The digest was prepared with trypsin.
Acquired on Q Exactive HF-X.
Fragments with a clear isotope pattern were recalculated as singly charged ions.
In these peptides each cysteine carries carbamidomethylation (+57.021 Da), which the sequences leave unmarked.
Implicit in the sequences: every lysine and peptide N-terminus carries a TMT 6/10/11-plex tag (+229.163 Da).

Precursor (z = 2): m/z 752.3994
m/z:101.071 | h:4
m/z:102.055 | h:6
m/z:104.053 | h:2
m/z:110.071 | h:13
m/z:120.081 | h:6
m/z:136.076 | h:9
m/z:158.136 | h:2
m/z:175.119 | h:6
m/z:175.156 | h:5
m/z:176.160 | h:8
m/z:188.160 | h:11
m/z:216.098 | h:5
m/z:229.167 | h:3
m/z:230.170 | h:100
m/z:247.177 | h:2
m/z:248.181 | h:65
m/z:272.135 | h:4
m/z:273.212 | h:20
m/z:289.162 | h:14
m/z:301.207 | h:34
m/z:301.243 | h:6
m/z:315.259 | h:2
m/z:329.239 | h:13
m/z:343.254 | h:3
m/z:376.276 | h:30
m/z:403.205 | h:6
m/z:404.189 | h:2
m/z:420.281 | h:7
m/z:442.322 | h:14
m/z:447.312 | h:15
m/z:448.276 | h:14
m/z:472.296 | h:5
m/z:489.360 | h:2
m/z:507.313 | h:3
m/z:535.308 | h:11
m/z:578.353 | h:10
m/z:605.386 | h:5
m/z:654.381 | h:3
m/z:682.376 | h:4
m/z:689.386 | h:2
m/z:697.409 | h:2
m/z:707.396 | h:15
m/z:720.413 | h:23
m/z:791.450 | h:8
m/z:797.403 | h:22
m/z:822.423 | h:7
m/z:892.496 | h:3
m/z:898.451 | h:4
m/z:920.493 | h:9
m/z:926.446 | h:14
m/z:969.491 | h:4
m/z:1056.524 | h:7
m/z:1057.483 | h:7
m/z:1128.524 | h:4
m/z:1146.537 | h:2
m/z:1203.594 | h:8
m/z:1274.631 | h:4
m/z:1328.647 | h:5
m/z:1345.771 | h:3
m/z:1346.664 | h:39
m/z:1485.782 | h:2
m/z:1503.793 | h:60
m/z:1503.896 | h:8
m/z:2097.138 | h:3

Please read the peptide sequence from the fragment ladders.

With m/z 752.3994 and charge 2+, the precursor has a neutral mass of 1502.784 Da.

y ions: C-terminus first, starting mass water plus a proton (19.018):
y1 376.276: +357.258 = K(+229.16)
y2 447.312: +71.036 = A
y3 578.353: +131.041 = M
y4 707.396: +129.043 = E
y5 822.423: +115.027 = D
y6 969.491: +147.068 = F
y7 1056.524: +87.033 = S
y8 1203.594: +147.070 = F
Last y -> MH+ (whole peptide): 300.20 = A with the terminal +229.16

The b ladder begins at 1.007 (a proton) and is read from the N-terminus:
b1 301.207: +300.200 = A with the terminal +229.16
b2 448.276: +147.069 = F
b3 535.308: +87.032 = S
b4 682.376: +147.068 = F
b5 797.403: +115.027 = D
b6 926.446: +129.043 = E
b7 1057.483: +131.037 = M
b8 1128.524: +71.041 = A
Taking water and the last b ion from MH+ leaves 357.26 = K(+229.16)

Peptide: AFSFDEMAK | calculated mass: 1502.784 Da.

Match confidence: confident, 99%
Matched peaks: 102.055 -> Imm-E; 104.053 -> Imm-M; 120.081 -> Imm-F; 230.170 -> cleaved tag; 273.212 -> a1; 301.207 -> b1; 376.276 -> y1; 403.205 -> y5-17^2; 420.281 -> a2; 447.312 -> y2; 448.276 -> b2; 507.313 -> a3; 535.308 -> b3; 578.353 -> y3; 654.381 -> a4; 682.376 -> b4; 689.386 -> y4-18; 707.396 -> y4; 797.403 -> b5; 822.423 -> y5; 898.451 -> a6; 926.446 -> b6; 969.491 -> y6; 1056.524 -> y7; 1057.483 -> b7; 1128.524 -> b8; 1203.594 -> y8; 1503.793 -> precursor